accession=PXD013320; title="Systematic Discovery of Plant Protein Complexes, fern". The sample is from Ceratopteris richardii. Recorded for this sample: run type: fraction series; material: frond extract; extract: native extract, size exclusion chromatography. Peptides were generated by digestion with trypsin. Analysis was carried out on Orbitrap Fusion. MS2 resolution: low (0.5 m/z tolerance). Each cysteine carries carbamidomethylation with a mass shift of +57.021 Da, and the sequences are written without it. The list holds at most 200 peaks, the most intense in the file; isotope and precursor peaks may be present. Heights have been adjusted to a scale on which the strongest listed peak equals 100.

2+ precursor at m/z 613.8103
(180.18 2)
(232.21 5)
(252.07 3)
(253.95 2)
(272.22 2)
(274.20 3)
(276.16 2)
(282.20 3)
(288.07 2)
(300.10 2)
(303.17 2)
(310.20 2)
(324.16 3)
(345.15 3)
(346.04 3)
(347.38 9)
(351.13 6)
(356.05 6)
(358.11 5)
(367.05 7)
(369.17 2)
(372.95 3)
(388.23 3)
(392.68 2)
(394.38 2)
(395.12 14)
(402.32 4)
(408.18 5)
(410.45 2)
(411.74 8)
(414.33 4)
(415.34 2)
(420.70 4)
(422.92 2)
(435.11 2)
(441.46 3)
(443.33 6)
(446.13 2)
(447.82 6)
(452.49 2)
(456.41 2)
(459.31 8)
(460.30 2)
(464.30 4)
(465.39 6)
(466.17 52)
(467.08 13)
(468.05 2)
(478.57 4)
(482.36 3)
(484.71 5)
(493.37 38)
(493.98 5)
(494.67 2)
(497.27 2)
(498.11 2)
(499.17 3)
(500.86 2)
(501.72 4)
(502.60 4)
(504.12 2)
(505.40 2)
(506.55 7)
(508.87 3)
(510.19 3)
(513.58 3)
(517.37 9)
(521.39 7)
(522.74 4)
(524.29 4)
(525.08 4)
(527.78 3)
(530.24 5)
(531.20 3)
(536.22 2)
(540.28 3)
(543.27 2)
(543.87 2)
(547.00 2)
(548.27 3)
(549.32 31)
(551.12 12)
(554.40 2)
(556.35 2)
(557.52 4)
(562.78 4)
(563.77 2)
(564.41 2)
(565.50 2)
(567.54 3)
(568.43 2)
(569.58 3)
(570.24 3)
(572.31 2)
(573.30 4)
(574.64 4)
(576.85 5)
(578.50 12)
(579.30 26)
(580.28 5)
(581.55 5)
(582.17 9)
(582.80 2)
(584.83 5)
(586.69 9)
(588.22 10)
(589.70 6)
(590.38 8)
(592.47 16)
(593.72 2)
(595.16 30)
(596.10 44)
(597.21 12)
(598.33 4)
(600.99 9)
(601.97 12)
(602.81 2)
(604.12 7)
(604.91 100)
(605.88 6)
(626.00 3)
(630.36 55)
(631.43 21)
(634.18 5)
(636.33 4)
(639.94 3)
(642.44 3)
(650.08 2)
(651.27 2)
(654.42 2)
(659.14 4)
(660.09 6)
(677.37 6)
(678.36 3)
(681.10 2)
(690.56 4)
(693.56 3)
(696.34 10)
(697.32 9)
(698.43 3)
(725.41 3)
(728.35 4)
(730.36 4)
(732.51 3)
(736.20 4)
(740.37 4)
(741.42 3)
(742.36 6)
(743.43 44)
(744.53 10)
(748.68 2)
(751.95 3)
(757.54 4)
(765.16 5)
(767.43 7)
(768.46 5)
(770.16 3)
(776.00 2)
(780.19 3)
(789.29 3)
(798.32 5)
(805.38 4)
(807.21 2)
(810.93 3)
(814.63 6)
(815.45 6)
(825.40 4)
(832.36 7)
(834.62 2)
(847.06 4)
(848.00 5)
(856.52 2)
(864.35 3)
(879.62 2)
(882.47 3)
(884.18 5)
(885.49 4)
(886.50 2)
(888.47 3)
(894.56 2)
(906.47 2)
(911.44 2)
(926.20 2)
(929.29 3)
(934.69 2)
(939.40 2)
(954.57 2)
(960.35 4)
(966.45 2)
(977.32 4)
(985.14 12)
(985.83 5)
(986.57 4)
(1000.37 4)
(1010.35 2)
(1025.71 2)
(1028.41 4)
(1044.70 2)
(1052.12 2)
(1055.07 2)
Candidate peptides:
1. EPDAALGNGGLGR (prob. 99%)
Modifications: none; Theoretical neutral mass: 1225.6051 Da; Explained intensity: 34%; Bond coverage: 9 of 12; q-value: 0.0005; From protein: Alpha-1,4 glucan phosphorylase (KP509_11G073600, A0A8T2TR40); Protein positions: 199-211; Neutral mass: 1225.606 Da; Order taken from the database: P2-D3, G12-R13
Explained peaks: 604.91 parent-H2O++, 630.36 y7, 466.17 b5-H2O, 743.43 y8, 549.32 y12++, 579.30 b6-H2O, 631.43 y7 isotope, 395.12 b4-H2O, 467.08 b5-H2O isotope, 744.53 y8 isotope, 459.31 y5, 232.21 y2, 580.28 b6-H2O isotope, 573.30 y6, 402.32 y4, 825.40 b9, 885.49 y10, 882.47 b10, 345.15 y3, 324.16 b3-H2O, 886.50 y10 isotope, 460.30 y5 isotope